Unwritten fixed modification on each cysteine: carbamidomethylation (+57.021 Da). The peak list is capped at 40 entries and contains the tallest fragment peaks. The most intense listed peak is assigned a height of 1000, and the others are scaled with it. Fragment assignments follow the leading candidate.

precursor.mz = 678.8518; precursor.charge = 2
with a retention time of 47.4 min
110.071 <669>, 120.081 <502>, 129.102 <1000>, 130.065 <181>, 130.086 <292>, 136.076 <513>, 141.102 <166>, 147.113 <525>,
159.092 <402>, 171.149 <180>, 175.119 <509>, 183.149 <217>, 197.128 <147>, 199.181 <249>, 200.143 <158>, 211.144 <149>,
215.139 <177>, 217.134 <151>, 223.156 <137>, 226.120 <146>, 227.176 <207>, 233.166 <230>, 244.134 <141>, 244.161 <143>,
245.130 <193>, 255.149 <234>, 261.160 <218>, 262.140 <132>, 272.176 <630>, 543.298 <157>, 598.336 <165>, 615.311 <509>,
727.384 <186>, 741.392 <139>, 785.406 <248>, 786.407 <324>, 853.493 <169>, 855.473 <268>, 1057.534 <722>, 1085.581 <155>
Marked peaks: 175.119 = y1 +R; 598.336 = y4 +FIY; 727.384 = y5 +E; 855.473 = y6 +K; 1057.534 = y8 +SD; 272.176 = a2; 120.081 = imm(F); 136.076 = imm(Y); 159.092 = imm(W)
Proposed sequence: WISDKEFIYR, 99%
Mass error: +1.2 ppm
Explained intensity: 33%
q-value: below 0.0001
Protein: A-type potassium channel modulatory protein DPP6 (DPP6, A0A5F9CZP5)
Position in protein: 88-97
Order not fixed by the main ion series: W1-I2, S3-D4, F7-Y9

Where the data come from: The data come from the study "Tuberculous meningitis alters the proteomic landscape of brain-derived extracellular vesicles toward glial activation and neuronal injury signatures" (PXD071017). Sample from Oryctolagus cuniculus. Conditions of this sample: material: brain-derived extracellular vesicles. Proteins were cut into peptides with trypsin. Instrument for these spectra: Orbitrap Exploris 240.